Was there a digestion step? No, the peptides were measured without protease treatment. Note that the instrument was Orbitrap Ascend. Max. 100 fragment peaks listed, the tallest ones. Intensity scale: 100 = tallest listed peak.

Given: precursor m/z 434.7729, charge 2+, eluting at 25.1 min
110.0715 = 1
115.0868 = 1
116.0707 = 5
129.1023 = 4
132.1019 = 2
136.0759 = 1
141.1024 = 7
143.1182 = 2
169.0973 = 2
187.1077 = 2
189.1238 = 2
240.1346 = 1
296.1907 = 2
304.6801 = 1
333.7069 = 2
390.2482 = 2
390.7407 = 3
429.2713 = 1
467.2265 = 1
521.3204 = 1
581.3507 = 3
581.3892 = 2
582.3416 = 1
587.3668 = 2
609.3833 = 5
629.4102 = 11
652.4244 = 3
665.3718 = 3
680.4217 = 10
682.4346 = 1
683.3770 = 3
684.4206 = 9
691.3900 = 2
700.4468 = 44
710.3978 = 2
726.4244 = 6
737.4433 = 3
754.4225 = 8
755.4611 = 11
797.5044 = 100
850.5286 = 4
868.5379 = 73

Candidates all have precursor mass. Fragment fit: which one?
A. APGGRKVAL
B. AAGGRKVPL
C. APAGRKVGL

Candidate C. Matched b and y fragment ions: 6 for A, 3 for B and 10 for C.

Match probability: 99%
Peaks accounted for: 797.50: y8, 868.54: parent, 700.45: y7, 629.41: y6, 680.42: b7, 141.10: a2, 609.38: internal PAGRKV, 652.42: a7, 390.74: y8-17^2+, 581.35: b6, 737.44: b8, 169.10: b2, 189.12: y2, 132.10: y1, 240.13: b3